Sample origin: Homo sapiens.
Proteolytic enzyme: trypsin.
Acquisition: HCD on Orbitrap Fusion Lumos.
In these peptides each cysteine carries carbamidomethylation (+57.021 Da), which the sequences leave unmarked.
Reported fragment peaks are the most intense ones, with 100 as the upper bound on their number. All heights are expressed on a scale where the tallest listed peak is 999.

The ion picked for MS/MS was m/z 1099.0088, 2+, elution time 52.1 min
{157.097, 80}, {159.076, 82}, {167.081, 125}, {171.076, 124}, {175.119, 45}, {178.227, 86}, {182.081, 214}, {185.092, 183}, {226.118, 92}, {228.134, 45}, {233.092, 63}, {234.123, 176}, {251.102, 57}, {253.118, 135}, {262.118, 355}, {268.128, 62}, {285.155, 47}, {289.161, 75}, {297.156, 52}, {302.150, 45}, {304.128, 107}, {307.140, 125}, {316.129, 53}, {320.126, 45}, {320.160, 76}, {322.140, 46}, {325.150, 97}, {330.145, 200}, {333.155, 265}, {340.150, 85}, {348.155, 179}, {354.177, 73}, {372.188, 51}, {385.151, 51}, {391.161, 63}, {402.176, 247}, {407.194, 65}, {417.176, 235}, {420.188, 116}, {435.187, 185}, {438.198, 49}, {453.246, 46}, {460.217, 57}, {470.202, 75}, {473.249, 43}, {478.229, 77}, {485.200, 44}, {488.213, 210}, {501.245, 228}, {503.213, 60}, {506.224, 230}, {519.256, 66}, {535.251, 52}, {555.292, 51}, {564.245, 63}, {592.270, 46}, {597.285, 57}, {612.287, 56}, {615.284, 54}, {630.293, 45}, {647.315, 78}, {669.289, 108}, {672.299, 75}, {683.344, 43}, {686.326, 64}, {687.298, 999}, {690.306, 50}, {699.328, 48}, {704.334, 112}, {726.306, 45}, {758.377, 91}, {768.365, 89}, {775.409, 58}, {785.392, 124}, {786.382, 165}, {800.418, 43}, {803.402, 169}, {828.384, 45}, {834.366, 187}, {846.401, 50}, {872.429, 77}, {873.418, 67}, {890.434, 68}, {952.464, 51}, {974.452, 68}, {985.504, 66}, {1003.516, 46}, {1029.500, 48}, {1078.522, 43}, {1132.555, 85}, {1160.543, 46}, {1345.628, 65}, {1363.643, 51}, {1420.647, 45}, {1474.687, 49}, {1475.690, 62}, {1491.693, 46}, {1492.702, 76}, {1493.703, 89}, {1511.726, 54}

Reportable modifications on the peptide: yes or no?
No reportable modification.

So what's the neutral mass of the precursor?
Evaluating 2 × (m/z − 1.00728) gives 2196.003 Da.

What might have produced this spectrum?
NFASVQGVSLESGSFPSYSAY
Reliability: confident

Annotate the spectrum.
{"157.097": "GV internal", "159.076": "AS internal", "167.081": "PS-H2O internal", "182.081": "y1", "185.092": "PS internal", "228.134": "VQ internal", "233.092": "SY-H2O internal", "234.123": "a2", "251.102": "SY internal", "253.118": "y2", "262.118": "b2", "285.155": "VQG internal", "316.129": "b3-NH3", "322.140": "y3-H2O", "330.145": "PSY-H2O internal", "333.155": "b3", "340.150": "y3", "348.155": "PSY internal", "372.188": "SVQG internal", "402.176": "b4-H2O", "420.188": "b4", "435.187": "PSYS internal", "485.200": "y4-H2O", "501.245": "b5-H2O", "503.213": "y4", "506.224": "PSYSA internal", "519.256": "b5", "630.293": "b6-NH3", "647.315": "b6", "669.289": "y6-H2O", "686.326": "b7-H2O", "687.298": "y6", "704.334": "b7", "775.409": "a8", "785.392": "b8-H2O", "786.382": "b8-NH3", "803.402": "b8", "834.366": "y7", "872.429": "b9-H2O", "890.434": "b9", "985.504": "b10-H2O", "1003.516": "b10", "1132.555": "b11", "1345.628": "b14-H2O", "1363.643": "b14", "1492.702": "b15-H2O", "1493.703": "b15-H2O M+1"}

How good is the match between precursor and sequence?
Theoretical m/z 1099.0078; mass error +0.9 ppm.

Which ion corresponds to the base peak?
The annotation at m/z 687.298 is y6, which stands for the last 6 residues (PSYSAY), charge 1+.

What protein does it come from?
Collagen alpha-1(XII) chain (COL12A1, Q99715), residues 2533 to 2553.